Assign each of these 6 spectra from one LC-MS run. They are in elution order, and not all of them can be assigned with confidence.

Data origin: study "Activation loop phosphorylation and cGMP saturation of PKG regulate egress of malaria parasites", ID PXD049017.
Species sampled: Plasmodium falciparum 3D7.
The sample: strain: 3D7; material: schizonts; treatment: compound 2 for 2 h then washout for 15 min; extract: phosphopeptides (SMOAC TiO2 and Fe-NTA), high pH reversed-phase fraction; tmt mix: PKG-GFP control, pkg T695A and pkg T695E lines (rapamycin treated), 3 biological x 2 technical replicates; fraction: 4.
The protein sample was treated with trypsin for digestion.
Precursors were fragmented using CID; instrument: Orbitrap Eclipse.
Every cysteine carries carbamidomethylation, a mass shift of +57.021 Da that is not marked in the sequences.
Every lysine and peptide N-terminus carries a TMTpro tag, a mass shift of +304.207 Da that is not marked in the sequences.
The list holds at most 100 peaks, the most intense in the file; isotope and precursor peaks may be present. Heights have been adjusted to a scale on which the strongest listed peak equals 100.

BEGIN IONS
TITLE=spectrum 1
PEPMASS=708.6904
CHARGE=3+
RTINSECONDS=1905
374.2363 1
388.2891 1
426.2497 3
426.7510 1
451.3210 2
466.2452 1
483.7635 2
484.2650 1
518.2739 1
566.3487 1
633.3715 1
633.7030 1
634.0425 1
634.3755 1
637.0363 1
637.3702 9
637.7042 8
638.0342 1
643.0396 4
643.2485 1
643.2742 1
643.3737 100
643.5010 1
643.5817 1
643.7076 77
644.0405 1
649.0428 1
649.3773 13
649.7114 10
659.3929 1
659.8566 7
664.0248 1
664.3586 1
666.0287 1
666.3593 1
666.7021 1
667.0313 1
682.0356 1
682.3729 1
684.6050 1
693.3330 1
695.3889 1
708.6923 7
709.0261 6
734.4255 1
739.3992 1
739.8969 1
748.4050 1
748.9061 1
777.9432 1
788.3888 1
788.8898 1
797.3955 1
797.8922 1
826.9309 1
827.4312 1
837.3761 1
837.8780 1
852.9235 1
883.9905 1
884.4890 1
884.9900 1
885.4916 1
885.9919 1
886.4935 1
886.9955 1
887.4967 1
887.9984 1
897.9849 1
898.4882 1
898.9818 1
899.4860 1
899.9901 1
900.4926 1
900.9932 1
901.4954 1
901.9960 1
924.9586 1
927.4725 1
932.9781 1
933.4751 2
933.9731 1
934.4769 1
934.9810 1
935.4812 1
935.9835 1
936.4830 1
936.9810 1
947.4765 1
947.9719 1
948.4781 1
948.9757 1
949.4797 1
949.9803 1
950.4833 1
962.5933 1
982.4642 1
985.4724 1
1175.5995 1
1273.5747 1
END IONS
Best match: S[Phospho]SKS[Phospho]DREDK
Assignment confidence: outside chance, 35%
Not ruled out: SS[Phospho]KS[Phospho]DREDK [outside chance, 25%]; S[Phospho]S[Phospho]KSDREDK [outside chance, 25%]
Taxon: Plasmodium falciparum | Neutral mass: 2123.049 Da
Peak annotations (best match): 426.2497 -> y4++; 426.7510 -> y4++ isotope; 451.3210 -> y1; 483.7635 -> y5++; 484.2650 -> y5++ isotope; 518.2739 -> y6-H3PO4++; 566.3487 -> y2; 666.3593 -> b6-H3PO4++; 695.3889 -> y3; 708.6923 -> prec+++; 709.0261 -> prec+++ isotope; 734.4255 -> y7-H3PO4++; 777.9432 -> y8-H3PO4++; 788.3888 -> b8-H3PO4++; 788.8898 -> b8-H3PO4++ isotope; 826.9309 -> y8++; 827.4312 -> y8++ isotope; 837.3761 -> b8++; 837.8780 -> b8++ isotope; 1175.5995 -> b5-H3PO4; 1273.5747 -> b5

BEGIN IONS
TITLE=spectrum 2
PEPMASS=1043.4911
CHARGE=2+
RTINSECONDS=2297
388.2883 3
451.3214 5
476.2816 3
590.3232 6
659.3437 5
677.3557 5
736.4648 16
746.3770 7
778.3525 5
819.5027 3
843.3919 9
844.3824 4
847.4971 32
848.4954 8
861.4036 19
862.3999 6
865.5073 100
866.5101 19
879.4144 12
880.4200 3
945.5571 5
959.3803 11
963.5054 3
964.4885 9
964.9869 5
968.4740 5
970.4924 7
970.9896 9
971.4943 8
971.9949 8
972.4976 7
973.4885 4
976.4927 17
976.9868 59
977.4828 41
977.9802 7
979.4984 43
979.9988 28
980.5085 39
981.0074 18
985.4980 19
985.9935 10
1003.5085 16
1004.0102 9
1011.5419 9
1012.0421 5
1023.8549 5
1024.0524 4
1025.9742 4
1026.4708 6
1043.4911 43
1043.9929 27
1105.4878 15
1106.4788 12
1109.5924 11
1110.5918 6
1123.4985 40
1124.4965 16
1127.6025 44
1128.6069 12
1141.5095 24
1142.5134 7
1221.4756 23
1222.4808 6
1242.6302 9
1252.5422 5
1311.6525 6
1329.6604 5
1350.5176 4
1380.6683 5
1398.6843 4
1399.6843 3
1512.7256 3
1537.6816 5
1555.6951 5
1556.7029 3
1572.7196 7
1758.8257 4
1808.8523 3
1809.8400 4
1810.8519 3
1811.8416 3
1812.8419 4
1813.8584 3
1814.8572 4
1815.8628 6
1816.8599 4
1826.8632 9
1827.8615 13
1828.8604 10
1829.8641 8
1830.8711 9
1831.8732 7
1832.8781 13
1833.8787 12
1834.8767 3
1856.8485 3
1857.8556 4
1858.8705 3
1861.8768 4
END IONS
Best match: GNNSS[Phospho]DFDEREK
Assignment confidence: probable, 85%
Not ruled out: GNNS[Phospho]SDFDEREK [outside chance, 15%]
Formula: C71[13C]14H135N20[15N]4O34P | Calculated mass: 2084.9661 Da | Matched intensity: 44% | Bond coverage: 8 of 11 | Taxon: Plasmodium falciparum | Neutral mass: 2084.968 Da
Peak annotations (best match): 451.3214 -> y1; 476.2816 -> b2; 590.3232 -> b3; 659.3437 -> b4-H2O; 677.3557 -> b4; 736.4648 -> y3; 746.3770 -> b5-H3PO4; 847.4971 -> y4-H2O; 848.4954 -> y4-H2O isotope; 861.4036 -> b6-H3PO4; 862.3999 -> b6-H3PO4 isotope; 865.5073 -> y4; 866.5101 -> y4 isotope; 959.3803 -> b6; 963.5054 -> y5-NH3; 1043.4911 -> prec++; 1043.9929 -> prec++ isotope; 1109.5924 -> y6-H2O; 1110.5918 -> y6-H2O isotope; 1123.4985 -> b8-H3PO4; 1124.4965 -> b8-H3PO4 isotope; 1127.6025 -> y6; 1128.6069 -> y6 isotope; 1221.4756 -> b8; 1222.4808 -> b8 isotope; 1242.6302 -> y7; 1252.5422 -> b9-H3PO4; 1311.6525 -> y8-H3PO4; 1350.5176 -> b9; 1398.6843 -> y9-H3PO4; 1399.6843 -> y9-H3PO4 isotope; 1512.7256 -> y10-H3PO4; 1537.6816 -> b11-H3PO4

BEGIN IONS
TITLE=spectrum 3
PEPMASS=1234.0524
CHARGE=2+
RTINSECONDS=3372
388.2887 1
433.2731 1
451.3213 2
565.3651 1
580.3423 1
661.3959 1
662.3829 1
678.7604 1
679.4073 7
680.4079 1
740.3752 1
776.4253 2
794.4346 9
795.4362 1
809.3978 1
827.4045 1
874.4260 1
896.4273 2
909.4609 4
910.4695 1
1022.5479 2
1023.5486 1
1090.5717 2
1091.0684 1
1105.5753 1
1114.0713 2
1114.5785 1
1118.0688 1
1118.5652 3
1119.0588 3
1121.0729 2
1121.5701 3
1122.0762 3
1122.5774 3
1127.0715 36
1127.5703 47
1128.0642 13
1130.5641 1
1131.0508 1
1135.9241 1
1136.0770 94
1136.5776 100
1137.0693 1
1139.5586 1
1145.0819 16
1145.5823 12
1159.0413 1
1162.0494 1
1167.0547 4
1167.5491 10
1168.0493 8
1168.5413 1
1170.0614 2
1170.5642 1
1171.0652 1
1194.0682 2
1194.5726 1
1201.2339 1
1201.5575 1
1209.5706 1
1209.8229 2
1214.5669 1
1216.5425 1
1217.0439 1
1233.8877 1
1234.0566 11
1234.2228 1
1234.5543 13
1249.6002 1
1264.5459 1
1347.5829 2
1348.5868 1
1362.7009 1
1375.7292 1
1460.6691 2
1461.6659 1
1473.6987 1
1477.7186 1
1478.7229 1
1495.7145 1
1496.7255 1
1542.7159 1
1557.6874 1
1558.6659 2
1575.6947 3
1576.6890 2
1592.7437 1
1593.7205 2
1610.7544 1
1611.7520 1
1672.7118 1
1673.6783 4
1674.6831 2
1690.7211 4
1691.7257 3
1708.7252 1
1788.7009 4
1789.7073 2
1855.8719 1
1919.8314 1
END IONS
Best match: QFCSS[Phospho]NRT[Phospho]IDDNNK
Assignment confidence: favoured, 70%
Not ruled out: QFCS[Phospho]SNRT[Phospho]IDDNNK [outside chance, 25%]
Taxon: Plasmodium falciparum | Neutral mass: 2466.090 Da
Peak annotations (best match): 433.2731 -> b1; 451.3213 -> y1; 565.3651 -> y2; 580.3423 -> b2; 661.3959 -> y3-H2O; 662.3829 -> y3-NH3; 679.4073 -> y3; 680.4079 -> y3 isotope; 740.3752 -> b3; 776.4253 -> y4-H2O; 794.4346 -> y4; 795.4362 -> y4 isotope; 809.3978 -> b4-H2O; 827.4045 -> b4; 896.4273 -> b5-H3PO4; 909.4609 -> y5; 910.4695 -> y5 isotope; 1022.5479 -> y6; 1023.5486 -> y6 isotope; 1105.5753 -> y7-H3PO4; 1234.0566 -> prec++; 1234.5543 -> prec++ isotope; 1264.5459 -> b7; 1347.5829 -> b8-H3PO4; 1348.5868 -> b8-H3PO4 isotope; 1375.7292 -> y9-H3PO4; 1460.6691 -> b9-H3PO4; 1461.6659 -> b9-H3PO4 isotope; 1473.6987 -> y9; 1542.7159 -> y10-H3PO4; 1575.6947 -> b10-H3PO4; 1576.6890 -> b10-H3PO4 isotope; 1673.6783 -> b10; 1674.6831 -> b10 isotope; 1690.7211 -> b11-H3PO4; 1691.7257 -> b11-H3PO4 isotope; 1788.7009 -> b11; 1789.7073 -> b11 isotope

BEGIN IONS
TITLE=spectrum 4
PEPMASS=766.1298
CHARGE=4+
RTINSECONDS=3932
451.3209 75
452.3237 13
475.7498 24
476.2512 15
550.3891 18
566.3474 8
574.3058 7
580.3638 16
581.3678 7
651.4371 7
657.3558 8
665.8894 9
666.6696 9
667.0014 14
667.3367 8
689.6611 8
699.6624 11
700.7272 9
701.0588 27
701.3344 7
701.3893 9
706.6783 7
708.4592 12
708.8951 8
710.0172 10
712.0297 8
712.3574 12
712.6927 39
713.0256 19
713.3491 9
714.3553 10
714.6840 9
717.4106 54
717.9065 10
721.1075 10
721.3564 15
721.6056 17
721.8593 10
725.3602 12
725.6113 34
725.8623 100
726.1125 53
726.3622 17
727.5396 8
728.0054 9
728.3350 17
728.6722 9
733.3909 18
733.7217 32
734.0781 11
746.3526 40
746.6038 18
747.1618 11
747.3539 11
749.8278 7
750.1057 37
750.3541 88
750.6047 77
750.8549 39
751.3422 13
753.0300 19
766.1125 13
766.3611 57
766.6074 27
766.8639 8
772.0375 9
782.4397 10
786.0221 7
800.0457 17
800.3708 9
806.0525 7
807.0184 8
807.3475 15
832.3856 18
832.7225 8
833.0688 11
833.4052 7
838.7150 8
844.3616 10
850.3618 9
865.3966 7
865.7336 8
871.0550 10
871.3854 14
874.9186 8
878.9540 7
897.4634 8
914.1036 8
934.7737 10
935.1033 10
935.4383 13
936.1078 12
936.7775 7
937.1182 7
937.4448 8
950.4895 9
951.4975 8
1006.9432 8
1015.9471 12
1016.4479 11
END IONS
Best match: SMNEKDS[Phospho]SIHYDEEGTVK
Assignment confidence: uncertain, 40%
Not ruled out: SMNEKDSS[Phospho]IHYDEEGTVK [outside chance, 30%]; SMNEKDSSIHY[Phospho]DEEGTVK [outside chance, 15%]
Taxon: Plasmodium falciparum | Neutral mass: 3060.490 Da
Peak annotations (best match): 451.3209 -> y1; 452.3237 -> y1 isotope; 550.3891 -> y2; 651.4371 -> y3; 657.3558 -> b6++; 708.4592 -> y4

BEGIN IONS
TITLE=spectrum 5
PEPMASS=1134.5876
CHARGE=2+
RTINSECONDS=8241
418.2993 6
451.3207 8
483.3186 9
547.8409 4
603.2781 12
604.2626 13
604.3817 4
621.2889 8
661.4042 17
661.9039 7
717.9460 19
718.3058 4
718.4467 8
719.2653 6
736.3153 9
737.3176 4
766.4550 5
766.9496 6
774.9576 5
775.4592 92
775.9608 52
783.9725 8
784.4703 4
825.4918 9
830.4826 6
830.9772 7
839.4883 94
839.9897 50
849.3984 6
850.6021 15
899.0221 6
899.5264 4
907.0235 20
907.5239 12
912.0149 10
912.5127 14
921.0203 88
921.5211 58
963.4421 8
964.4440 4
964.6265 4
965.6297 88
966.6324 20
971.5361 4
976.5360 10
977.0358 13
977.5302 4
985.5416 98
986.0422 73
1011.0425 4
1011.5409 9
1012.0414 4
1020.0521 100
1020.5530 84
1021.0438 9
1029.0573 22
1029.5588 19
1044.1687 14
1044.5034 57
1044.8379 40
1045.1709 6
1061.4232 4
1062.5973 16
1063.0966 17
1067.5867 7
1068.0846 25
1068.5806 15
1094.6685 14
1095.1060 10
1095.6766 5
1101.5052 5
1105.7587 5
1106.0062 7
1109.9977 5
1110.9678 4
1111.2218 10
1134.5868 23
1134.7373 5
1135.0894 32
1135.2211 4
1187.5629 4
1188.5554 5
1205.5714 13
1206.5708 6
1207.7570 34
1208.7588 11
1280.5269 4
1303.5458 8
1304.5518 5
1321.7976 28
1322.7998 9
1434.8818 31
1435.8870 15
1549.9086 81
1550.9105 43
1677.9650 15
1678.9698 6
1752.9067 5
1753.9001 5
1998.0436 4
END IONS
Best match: LKDELNLDQYES[Phospho]I
Assignment confidence: secure, 99%
Formula: C85[13C]14H161N18[15N]4O35P | Calculated mass: 2267.1583 Da | Matched intensity: 76% | Bond coverage: 11 of 12 | Taxon: Plasmodium falciparum | Neutral mass: 2267.161 Da
Peak annotations: 418.2993 -> b1; 621.2889 -> y5-H3PO4; 661.4042 -> b6++; 661.9039 -> b6++ isotope; 717.9460 -> b7++; 718.4467 -> b7++ isotope; 719.2653 -> y5; 736.3153 -> y6-H3PO4; 737.3176 -> y6-H3PO4 isotope; 766.4550 -> b8-H2O++; 766.9496 -> b8-NH3++; 775.4592 -> b8++; 775.9608 -> b8++ isotope; 830.4826 -> b9-H2O++; 830.9772 -> b9-NH3++; 839.4883 -> b9++; 839.9897 -> b9++ isotope; 849.3984 -> y7-H3PO4; 850.6021 -> b2; 912.0149 -> b10-H2O++; 912.5127 -> b10-NH3++; 921.0203 -> b10++; 921.5211 -> b10++ isotope; 963.4421 -> y8-H3PO4; 964.4440 -> y8-H3PO4 isotope; 965.6297 -> b3; 966.6324 -> b3 isotope; 976.5360 -> b11-H2O++; 977.0358 -> b11-H2O++ isotope; 977.5302 -> b11-H2O++ 2nd isotope; 985.5416 -> b11++; 986.0422 -> b11++ isotope; 1020.0521 -> b12-H3PO4++; 1020.5530 -> b12-H3PO4++ isotope; 1061.4232 -> y8; 1094.6685 -> b4; 1095.6766 -> b4 isotope; 1134.5868 -> prec++; 1135.0894 -> prec++ isotope; 1205.5714 -> y10-H3PO4; 1206.5708 -> y10-H3PO4 isotope; 1207.7570 -> b5; 1208.7588 -> b5 isotope; 1303.5458 -> y10; 1304.5518 -> y10 isotope; 1321.7976 -> b6; 1322.7998 -> b6 isotope; 1434.8818 -> b7; 1435.8870 -> b7 isotope; 1549.9086 -> b8; 1550.9105 -> b8 isotope; 1677.9650 -> b9; 1678.9698 -> b9 isotope; 1752.9067 -> y12-H3PO4; 1753.9001 -> y12-H3PO4 isotope

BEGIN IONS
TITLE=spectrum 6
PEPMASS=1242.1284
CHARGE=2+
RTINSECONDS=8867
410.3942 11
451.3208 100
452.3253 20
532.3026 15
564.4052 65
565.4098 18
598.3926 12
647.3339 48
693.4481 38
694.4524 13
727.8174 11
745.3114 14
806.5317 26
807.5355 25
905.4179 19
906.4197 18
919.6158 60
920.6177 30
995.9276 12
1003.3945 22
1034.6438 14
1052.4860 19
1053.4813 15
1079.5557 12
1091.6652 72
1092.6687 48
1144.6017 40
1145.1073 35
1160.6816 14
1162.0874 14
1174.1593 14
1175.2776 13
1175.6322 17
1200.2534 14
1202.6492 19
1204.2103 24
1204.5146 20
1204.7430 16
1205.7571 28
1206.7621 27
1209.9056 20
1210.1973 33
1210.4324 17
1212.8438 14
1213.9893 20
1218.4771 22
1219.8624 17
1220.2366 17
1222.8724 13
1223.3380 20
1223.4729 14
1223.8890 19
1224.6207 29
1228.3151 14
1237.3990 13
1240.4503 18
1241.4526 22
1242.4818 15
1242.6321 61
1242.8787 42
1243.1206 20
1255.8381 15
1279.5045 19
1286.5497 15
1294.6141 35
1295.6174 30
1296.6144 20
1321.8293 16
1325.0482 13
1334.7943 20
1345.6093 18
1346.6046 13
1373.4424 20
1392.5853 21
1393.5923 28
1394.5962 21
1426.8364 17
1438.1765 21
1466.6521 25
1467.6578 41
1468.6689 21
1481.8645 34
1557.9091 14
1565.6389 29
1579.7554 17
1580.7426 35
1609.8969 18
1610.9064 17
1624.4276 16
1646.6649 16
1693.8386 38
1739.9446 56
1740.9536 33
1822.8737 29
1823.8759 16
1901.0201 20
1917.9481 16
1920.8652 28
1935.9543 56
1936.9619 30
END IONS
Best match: TGS[Phospho]DEEFEIGDILEIK
Assignment confidence: favoured, 70%
Not ruled out: T[Phospho]GSDEEFEIGDILEIK [outside chance, 30%]
Taxon: Plasmodium falciparum | Neutral mass: 2482.242 Da
Peak annotations (best match): 451.3208 -> y1; 452.3253 -> y1 isotope; 532.3026 -> b3-H3PO4; 564.4052 -> y2; 565.4098 -> y2 isotope; 647.3339 -> b4-H3PO4; 693.4481 -> y3; 694.4524 -> y3 isotope; 745.3114 -> b4; 806.5317 -> y4; 807.5355 -> y4 isotope; 905.4179 -> b6-H3PO4; 906.4197 -> b6-H3PO4 isotope; 919.6158 -> y5; 920.6177 -> y5 isotope; 1003.3945 -> b6; 1034.6438 -> y6; 1052.4860 -> b7-H3PO4; 1053.4813 -> b7-H3PO4 isotope; 1091.6652 -> y7; 1092.6687 -> y7 isotope; 1204.7430 -> y8; 1279.5045 -> b8; 1294.6141 -> b9-H3PO4; 1295.6174 -> b9-H3PO4 isotope; 1296.6144 -> b9-H3PO4 2nd isotope; 1392.5853 -> b9; 1393.5923 -> b9 isotope; 1394.5962 -> b9 2nd isotope; 1466.6521 -> b11-H3PO4; 1467.6578 -> b11-H3PO4 isotope; 1468.6689 -> b11-H3PO4 2nd isotope; 1579.7554 -> b12-H3PO4; 1609.8969 -> y11; 1610.9064 -> y11 isotope